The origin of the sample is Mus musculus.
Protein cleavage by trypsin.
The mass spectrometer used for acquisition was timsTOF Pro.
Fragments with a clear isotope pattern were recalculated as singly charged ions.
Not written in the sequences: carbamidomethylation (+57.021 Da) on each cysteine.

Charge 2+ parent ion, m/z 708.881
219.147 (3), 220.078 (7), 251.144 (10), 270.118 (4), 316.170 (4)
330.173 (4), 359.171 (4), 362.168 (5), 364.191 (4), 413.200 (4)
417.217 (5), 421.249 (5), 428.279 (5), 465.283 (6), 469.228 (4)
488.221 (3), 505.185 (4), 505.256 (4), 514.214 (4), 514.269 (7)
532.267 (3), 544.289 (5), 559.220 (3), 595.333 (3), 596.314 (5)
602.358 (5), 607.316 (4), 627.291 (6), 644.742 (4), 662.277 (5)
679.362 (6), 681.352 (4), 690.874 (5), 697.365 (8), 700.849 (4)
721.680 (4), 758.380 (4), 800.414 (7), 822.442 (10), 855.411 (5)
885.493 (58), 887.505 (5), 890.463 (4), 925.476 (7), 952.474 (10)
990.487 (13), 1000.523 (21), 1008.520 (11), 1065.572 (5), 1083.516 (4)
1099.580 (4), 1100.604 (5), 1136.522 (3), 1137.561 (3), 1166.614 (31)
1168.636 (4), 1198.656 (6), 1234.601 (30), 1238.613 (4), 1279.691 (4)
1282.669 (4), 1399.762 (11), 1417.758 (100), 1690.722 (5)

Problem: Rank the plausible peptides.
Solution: HITLMTLDTIMK
Confidence in the match: 99%

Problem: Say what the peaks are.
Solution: 251.144 = b2, 465.283 = b4, 596.314 = b5, 607.316 = y5, 679.362 = b6-H2O, 697.365 = b6, 925.476 = b8, 952.474 = y8, 1008.520 = b9-H2O, 1065.572 = y9, 1166.614 = y10, 1279.691 = y11